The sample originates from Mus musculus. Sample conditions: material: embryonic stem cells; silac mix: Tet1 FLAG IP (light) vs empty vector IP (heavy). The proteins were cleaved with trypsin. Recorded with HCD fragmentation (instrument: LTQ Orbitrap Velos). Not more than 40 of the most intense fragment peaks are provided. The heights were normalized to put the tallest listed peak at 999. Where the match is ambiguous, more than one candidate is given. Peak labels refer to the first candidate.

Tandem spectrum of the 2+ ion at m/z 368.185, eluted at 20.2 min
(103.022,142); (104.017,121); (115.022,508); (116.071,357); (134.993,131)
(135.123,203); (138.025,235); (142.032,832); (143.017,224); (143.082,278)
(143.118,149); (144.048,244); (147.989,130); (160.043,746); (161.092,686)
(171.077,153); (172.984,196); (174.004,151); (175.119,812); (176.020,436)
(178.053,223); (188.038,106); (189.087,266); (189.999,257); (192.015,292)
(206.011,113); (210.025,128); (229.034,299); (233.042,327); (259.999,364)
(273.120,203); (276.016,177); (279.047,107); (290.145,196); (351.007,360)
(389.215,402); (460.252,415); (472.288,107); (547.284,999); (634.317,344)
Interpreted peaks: y1 = 175.119, y2 = 290.145, y3 = 389.215, y4 = 460.252, y5 = 547.284, y6 = 634.317, b2 = 189.087, y2-17 = 273.120, b2-18 = 171.077, a2 = 161.092
Putative IDs:
#1 TSSAVDR: confident, 99%
Calculated monoisotopic mass: 734.3559 Da
Protein's organism: Mus musculus
Precursor neutral mass: 734.355 Da
Residues whose order the peaks leave open: none